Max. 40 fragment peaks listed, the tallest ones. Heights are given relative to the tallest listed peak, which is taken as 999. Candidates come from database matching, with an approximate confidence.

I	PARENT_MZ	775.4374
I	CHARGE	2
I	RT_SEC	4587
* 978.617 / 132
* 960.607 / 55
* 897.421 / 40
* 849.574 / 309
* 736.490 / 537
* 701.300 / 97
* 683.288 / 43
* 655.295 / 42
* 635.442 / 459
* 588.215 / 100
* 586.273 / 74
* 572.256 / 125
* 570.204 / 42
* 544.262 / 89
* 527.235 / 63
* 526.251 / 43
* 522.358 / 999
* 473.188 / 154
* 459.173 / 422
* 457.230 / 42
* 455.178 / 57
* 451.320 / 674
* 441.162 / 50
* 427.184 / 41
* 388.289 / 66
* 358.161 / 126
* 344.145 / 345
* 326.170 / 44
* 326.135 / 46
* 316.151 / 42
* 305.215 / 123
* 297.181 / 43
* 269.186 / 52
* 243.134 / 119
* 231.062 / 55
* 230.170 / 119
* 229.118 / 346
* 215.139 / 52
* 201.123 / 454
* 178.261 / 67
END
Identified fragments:
mz,ion
451.320,y1
522.358,y2
635.442,y3
736.490,y4
849.574,y5
978.617,y6
229.118,b2
344.145,b3
459.173,b4
572.256,b5
701.300,b6
960.607,y6-H2O
326.135,b3-H2O
441.162,b4-H2O
683.288,b6-H2O
897.421,b8-H2O
201.123,a2
316.151,a3
544.262,a5
215.139,internal LT
231.062,internal DD
243.134,internal LE
358.161,internal DLE
457.230,internal IDDL
473.188,internal DDLE
305.215,intact tag
Peptide: DIDDLELTLAK(+304.21) 99%
Molecular formula: C62[13C]7H117N13[15N]2O24 | Calculated monoisotopic mass: 1548.8571 Da | Precursor error: +2.0 ppm | Intensity explained: 87% | Precursor neutral mass: 1548.860 Da | Residues the ladder does not order: D1-I2

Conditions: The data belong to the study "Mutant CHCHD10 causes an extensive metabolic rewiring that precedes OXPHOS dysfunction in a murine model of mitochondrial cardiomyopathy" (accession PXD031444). organism=Mus musculus. Sample conditions: material: heart. For digestion, trypsin was used. Data were collected with HCD fragmentation on Orbitrap Fusion Lumos.